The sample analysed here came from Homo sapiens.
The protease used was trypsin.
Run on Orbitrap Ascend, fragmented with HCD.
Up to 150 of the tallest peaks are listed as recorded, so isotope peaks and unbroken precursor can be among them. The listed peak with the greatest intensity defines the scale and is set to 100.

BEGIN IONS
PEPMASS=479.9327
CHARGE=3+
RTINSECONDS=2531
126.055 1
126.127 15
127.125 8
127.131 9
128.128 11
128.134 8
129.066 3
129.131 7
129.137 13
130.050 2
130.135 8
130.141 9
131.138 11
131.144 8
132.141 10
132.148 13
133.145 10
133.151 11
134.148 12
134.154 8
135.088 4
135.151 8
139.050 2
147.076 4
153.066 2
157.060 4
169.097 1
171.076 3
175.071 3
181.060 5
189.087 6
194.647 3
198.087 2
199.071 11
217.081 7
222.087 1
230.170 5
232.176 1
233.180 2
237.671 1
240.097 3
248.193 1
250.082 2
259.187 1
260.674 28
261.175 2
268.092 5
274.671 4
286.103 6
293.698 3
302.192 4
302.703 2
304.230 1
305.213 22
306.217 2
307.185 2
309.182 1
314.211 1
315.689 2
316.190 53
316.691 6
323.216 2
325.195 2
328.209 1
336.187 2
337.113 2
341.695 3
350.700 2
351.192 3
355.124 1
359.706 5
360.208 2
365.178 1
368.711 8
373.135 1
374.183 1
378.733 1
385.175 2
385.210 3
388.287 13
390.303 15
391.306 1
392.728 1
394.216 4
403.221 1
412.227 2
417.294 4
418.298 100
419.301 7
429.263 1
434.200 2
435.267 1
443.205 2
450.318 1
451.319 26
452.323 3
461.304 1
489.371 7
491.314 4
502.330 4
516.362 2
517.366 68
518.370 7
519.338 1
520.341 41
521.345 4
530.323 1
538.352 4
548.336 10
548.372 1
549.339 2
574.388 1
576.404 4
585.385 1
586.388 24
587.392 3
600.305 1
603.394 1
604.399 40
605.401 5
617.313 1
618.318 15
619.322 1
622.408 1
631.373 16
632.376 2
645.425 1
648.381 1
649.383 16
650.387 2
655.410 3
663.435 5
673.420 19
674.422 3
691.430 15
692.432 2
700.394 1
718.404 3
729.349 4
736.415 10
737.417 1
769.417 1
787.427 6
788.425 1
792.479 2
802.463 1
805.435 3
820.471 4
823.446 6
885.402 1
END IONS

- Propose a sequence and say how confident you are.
  [TMTpro]-LVSSES[Phospho]K[TMTpro]
ID confidence: 99%

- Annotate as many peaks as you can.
  reporter ion = 126.127 | reporter ion = 127.125 | reporter ion = 127.131 | reporter ion = 128.128 | reporter ion = 128.134 | reporter ion = 129.131 | reporter ion = 129.137 | reporter ion = 130.135 | reporter ion = 130.141 | reporter ion = 131.138 | reporter ion = 131.144 | reporter ion = 132.141 | reporter ion = 132.148 | reporter ion = 133.145 | reporter ion = 133.151 | reporter ion = 134.148 | reporter ion = 134.154 | reporter ion = 135.151 | int(SS-28) = 147.076 | int(SS-18) = 157.060 | int(SS) = 175.071 | int(SE-28) = 189.087 | int(SE-18) = 199.071 | int(SE) = 217.081 | y2-98^2+ = 260.674 | y2-98^2+ M+1 = 261.175 | cleaved tag = 305.213 | cleaved tag M+1 = 306.217 | y3-98^2+ = 325.195 | y3-18^2+ = 365.178 | y4-98^2+ = 368.711 | y3^2+ = 374.183 | a1 = 390.303 | a1 M+1 = 391.306 | y5-98^2+ = 412.227 | b1 = 418.298 | b1 M+1 = 419.301 | y1 = 451.319 | y1 M+1 = 452.323 | a2 = 489.371 | b2 = 517.366 | b2 M+1 = 518.370 | y2-98 = 520.341 | y2-98 M+1 = 521.345 | a3 = 576.404 | b3-18 = 586.388 | b3-18 M+1 = 587.392 | y2-18 = 600.305 | b3 = 604.399 | b3 M+1 = 605.401 | y2 = 618.318 | y2 M+1 = 619.322 | y3-98 = 649.383 | y3-98 M+1 = 650.387 | a4 = 663.435 | b4-18 = 673.420 | b4-18 M+1 = 674.422 | b4 = 691.430 | b4 M+1 = 692.432 | y3-18 = 729.349 | y4-98 = 736.415 | y4-98 M+1 = 737.417 | a5 = 792.479 | b5-18 = 802.463 | b5 = 820.471 | y5-98 = 823.446

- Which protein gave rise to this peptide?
  Wolframin (WFS1, O76024), residues 233 to 239.

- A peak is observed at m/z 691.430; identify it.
  That peak, m/z 691.430, is b4: the first 4 residues (LVSS), charge 1+.

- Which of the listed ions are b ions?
  b1, b2, b3, b4 and b5.